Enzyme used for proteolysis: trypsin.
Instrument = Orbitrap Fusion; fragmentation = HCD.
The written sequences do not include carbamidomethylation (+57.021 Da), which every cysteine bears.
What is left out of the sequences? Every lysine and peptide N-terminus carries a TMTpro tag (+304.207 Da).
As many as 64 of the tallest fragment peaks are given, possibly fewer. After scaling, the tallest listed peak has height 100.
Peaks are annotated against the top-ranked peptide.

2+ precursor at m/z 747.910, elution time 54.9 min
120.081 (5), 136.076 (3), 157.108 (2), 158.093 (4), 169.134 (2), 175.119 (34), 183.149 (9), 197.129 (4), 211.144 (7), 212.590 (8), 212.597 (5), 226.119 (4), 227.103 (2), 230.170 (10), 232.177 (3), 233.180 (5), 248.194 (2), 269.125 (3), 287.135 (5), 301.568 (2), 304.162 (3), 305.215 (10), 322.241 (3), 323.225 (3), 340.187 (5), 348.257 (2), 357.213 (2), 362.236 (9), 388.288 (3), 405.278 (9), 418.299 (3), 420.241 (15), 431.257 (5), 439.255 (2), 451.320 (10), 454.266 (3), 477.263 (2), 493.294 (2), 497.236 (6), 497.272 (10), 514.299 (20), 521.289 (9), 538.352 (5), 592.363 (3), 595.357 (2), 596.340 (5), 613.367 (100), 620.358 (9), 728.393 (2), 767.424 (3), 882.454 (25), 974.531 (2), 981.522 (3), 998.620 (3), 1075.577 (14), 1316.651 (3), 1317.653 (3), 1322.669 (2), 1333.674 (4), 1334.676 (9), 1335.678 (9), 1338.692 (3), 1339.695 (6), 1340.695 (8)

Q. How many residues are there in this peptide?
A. A total of 10 residues.

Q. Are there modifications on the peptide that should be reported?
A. No, there is none to report.

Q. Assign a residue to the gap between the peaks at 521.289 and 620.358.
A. They sit 99.069 apart, and that matches valine (V) (residue mass 99.068).

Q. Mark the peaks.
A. 175.119 [y1 +R], 304.162 [y2 +E], 514.299 [y4 +PI], 613.367 [y5 +V], 728.393 [y6 +D], 974.531 [y8 +VF], 1075.577 [y9 +T], 420.241 [b1 +D], 521.289 [b2 +T], 620.358 [b3 +V], 767.424 [b4 +F], 882.454 [b5 +D], 981.522 [b6 +V], 157.108 [y1-18], 158.093 [y1-17], 287.135 [y2-17], 497.272 [y4-17], 595.357 [y5-18], 596.340 [y5-17], 493.294 [a2], 592.363 [a3], 169.134 [VP-28 internal], 183.149 [PI-28 internal], 197.129 [VP internal], 211.144 [PI internal], 340.187 [PIE internal], 439.255 [VPIE internal], 120.081 [immonium F], 305.215 [tag ion]

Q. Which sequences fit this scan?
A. DTVFDVPIER
Posterior probability: 99%